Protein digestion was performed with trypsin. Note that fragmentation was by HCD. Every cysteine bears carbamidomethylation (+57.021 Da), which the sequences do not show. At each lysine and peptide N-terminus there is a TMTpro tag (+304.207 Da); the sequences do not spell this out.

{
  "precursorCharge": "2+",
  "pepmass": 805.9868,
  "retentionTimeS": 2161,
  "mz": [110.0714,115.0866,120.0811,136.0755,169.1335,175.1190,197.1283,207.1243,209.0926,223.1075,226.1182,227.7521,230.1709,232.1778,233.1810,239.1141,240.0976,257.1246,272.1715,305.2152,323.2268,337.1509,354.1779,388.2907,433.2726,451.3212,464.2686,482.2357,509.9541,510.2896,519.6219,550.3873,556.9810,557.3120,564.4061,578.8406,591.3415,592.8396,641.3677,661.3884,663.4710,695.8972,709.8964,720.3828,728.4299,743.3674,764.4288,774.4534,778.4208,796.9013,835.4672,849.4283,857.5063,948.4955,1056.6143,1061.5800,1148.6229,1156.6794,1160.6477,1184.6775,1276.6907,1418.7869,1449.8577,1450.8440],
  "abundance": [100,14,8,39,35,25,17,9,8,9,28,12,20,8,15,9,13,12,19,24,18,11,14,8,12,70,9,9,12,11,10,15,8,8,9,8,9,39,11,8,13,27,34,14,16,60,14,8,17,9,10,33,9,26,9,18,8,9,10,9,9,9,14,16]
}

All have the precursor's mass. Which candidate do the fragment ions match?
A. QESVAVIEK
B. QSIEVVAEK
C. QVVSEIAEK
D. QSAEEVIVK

D - QSAEEVIVK. For the b and y ions, the match counts are 3 for A, 3 for B, 3 for C and 10 for D.

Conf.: 99%
Annotation:
  305.2152 tag ion
  433.2726 b1
  451.3212 y1
  550.3873 y2
  591.3415 b3
  663.4710 y3
  720.3828 b4
  849.4283 b5
  948.4955 b6
  1061.5800 b7
  1160.6477 b8